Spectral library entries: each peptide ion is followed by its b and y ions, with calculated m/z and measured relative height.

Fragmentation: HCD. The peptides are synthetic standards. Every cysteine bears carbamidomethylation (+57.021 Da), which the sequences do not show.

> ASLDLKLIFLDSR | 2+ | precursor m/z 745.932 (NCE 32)
159.076	12 [b2]
175.119	10 [y1]
262.151	100 [y2]
272.160	5 [b3]
377.178	5 [y3]
387.187	45 [b4]
490.262	9 [y4]
496.300	9 [y8 2+]
500.271	18 [b5]
552.842	11 [y9 2+]
610.356	36 [y10 2+]
628.366	7 [b6]
637.330	46 [y5]
666.898	9 [y11 2+]
710.414	10 [y12 2+]
741.451	27 [b7]
750.414	60 [y6]
854.535	11 [b8]
863.499	92 [y7]
991.594	54 [y8]
1104.678	19 [y9]
1219.704	19 [y10]
1229.714	6 [b11]

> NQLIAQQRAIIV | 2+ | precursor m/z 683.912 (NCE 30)
118.086	2 [y1]
231.170	19 [y2]
243.109	100 [b2]
356.193	75 [b3]
469.277	17 [b4]
476.770	12 [b8 2+]
512.288	38 [b9 2+]
540.314	3 [b5]
568.830	6 [b10 2+]
571.393	7 [y5]
668.373	14 [b6]
699.451	11 [y6]
827.510	16 [y7]
898.547	72 [y8]
952.532	3 [b8]
1011.631	46 [y9]
1023.569	10 [b9]
1124.715	33 [y10]
1136.653	23 [b10]

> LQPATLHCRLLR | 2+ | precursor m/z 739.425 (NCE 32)
175.119	36 [y1]
242.150	32 [b2]
288.203	4 [y2]
401.287	4 [y3]
534.808	4 [y8 2+]
557.388	2 [y4]
618.853	100 [y10 2+]
652.369	2 [b11 2+]
682.883	14 [y11 2+]
717.419	13 [y5]
761.430	2 [b7]
854.478	4 [y6]
1068.609	3 [y8]
1077.562	3 [b9]
1190.646	2 [b10]
1236.699	22 [y10]
1303.730	13 [b11]

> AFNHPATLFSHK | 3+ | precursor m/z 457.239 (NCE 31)
147.113	16 [y1]
219.113	22 [b2]
259.640	12 [y4 2+]
284.137	1 [b5 2+]
284.172	40 [y2]
316.182	6 [y5 2+]
319.656	3 [b6 2+]
333.156	2 [b3]
366.706	2 [y6 2+]
370.180	3 [b7 2+]
371.204	50 [y3]
450.751	23 [y8 2+]
470.215	21 [b4]
500.256	13 [b9 2+]
518.272	71 [y4]
519.280	42 [y9 2+]
576.301	27 [y10 2+]
631.356	23 [y5]
638.305	12 [b6]
649.836	23 [y11 2+]
732.404	18 [y6]
739.352	18 [b7]
803.441	11 [y7]
852.436	4 [b8]
900.494	100 [y8]
1037.553	2 [y9]

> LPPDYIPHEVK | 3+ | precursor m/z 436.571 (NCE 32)
147.113	15 [y1]
211.144	15 [b2]
246.181	15 [y2]
256.645	1 [y4 2+]
305.171	12 [y5 2+]
375.224	10 [y3]
423.224	2 [b4]
500.759	1 [y8 2+]
512.283	15 [y4]
549.285	25 [y9 2+]
586.287	15 [b5]
597.811	9 [y10 2+]
609.336	100 [y5]
722.420	9 [y6]
885.483	16 [y7]
1000.510	19 [y8]
1097.563	3 [y9]

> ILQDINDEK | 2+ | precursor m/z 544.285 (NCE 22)
147.113	2 [y1]
227.175	60 [b2]
276.155	7 [y2]
355.234	14 [b3]
391.182	3 [y3]
431.201	39 [y7 2+]
470.261	5 [b4]
487.743	24 [y8 2+]
505.225	9 [y4]
583.345	3 [b5]
618.309	7 [y5]
733.336	37 [y6]
812.415	3 [b7]
861.395	100 [y7]
974.479	16 [y8]

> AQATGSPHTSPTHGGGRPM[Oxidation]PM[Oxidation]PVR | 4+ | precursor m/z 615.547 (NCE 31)
175.119	7 [y1]
200.103	92 [b2]
271.140	21 [b3]
372.188	3 [b4]
425.202	1 [b13 3+]
441.885	9 [y12 3+]
507.919	4 [y14 3+]
518.276	2 [y4]
536.929	2 [y15 3+]
565.284	2 [y10 2+]
570.612	2 [y16 3+]
593.795	36 [y11 2+]
615.328	34 [y5]
616.298	37 [y17 3+]
648.649	49 [y18 3+]
662.324	7 [y12 2+]
677.660	6 [y19 3+]
696.667	20 [y20 3+]
712.848	2 [y13 2+]
730.349	47 [y21 3+]
750.353	2 [b8]
754.029	100 [y22 3+]
761.374	21 [y14 2+]
762.364	10 [y6]
804.890	20 [y15 2+]
851.401	1 [b9]
855.414	22 [y16 2+]
859.416	1 [y7]
923.944	7 [y17 2+]
972.470	7 [y18 2+]
1044.497	1 [y20 2+]